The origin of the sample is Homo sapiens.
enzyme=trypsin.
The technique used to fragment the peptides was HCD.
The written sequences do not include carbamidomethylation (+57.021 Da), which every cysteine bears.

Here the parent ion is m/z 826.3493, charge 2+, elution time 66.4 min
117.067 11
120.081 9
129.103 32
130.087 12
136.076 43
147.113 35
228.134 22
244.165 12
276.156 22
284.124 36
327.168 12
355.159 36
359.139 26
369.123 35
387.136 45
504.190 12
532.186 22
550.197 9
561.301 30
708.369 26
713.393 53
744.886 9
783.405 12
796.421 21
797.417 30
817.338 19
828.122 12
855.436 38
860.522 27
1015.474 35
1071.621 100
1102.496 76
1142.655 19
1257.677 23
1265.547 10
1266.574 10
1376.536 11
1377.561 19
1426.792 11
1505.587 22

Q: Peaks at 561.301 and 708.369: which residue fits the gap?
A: Gap of 147.068 observed, consistent with residue mass 147.068 for phenylalanine (F).

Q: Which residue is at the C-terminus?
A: The residue is lysine (K).

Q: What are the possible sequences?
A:
1. [-17.0265]-QMGSYSCFFREEK [99%]

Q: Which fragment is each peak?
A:
| m/z | ion |
|---|---|
| 120.08 | F immonium |
| 129.10 | y1-H2O |
| 130.09 | y1-NH3 |
| 136.08 | Y immonium |
| 147.11 | y1 |
| 276.16 | y2 |
| 359.14 | a4 |
| 369.12 | b4-H2O |
| 387.14 | b4 |
| 532.19 | b5-H2O |
| 550.20 | b5 |
| 561.30 | y4 |
| 708.37 | y5 |
| 817.34 | prec-H2O(2+) |
| 855.44 | y6 |
| 1015.47 | y7 |
| 1102.50 | y8 |
| 1376.54 | b11 |
| 1505.59 | b12 |

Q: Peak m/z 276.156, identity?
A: That's y2 at m/z 276.156, in other words the last 2 residues (EK), charge 1+.

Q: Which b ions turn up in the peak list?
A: b4, b5, b11 and b12.

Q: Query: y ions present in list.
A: y1, y2, y4, y5, y6, y7 and y8.

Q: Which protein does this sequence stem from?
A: Embigin (EMB, Q6PCB8), residues 136 to 148.